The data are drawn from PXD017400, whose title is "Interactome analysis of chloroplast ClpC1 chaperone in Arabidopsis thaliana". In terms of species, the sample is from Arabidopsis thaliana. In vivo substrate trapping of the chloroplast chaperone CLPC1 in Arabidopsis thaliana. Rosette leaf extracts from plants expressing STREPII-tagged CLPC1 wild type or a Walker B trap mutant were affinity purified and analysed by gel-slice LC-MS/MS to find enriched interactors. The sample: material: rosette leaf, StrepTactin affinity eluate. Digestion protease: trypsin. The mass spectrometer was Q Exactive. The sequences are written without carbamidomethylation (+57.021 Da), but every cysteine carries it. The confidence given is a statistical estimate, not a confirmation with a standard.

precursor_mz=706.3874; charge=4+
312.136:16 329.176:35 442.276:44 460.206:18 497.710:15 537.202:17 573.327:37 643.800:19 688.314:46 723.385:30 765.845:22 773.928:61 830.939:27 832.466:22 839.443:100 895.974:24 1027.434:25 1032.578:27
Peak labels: 723.385 -> y14^2 | 773.928 -> y15^2 +T | 895.974 -> y17^2 +IM | 1032.578 -> b9 | 573.327 -> b10^2 +I | 839.443 -> b15^2 | 688.314 -> b6-NH3 | 830.939 -> b15-NH3^2
Peptide: TVDFKNTLLIMTSNVGSSVIEKGGRR
Estimated confidence: 0.60
Next best: something unlisted (0.40)
Neutral mass: 2821.520 Da